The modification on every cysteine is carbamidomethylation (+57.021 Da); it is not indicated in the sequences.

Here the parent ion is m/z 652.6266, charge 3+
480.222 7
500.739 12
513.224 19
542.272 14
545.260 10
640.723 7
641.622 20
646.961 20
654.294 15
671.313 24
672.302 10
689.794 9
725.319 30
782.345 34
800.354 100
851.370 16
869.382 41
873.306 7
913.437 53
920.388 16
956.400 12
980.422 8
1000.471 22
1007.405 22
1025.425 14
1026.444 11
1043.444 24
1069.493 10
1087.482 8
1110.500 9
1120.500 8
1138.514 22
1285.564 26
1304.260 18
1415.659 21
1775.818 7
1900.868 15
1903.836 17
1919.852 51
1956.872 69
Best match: VNHESSAGSSSLEEYMTK [very strong, 99%]
Mods: none | Formula: C80H126N22O33S | Monoisotopic mass: 1954.8578 Da | Error: +0.1 ppm | Explained intensity: 63% | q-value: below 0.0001 | Order not fixed by the main ion series: V1-E4, Y15-K18
Peak identities: 480.22 b4, 500.74 y8(2+), 513.22 b11-H2O(2+), 542.27 y4, 646.96 prec-NH3(3+), 654.29 b6, 671.31 y5, 725.32 b7, 782.35 b8, 800.35 y6, 851.37 b9-H2O, 869.38 b9, 913.44 y7, 920.39 y17-NH3(2+), 956.40 b10, 1000.47 y8, 1025.43 b11-H2O, 1043.44 b11, 1069.49 y9-H2O, 1087.48 y9, 1138.51 b12-H2O, 1285.56 b13

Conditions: Sample: Phytophthora nicotianae. The sample: material: zoospore flagella membrane fraction; time: zoospore stage; medium: V8 liquid medium, then 2% water agar for 7 days, zoospores released in water; extract: membrane-enriched (Mem-PER), SDS-PAGE gel band in-gel tryptic digest. Proteins were cut into peptides with trypsin. Data were collected on timsTOF Pro.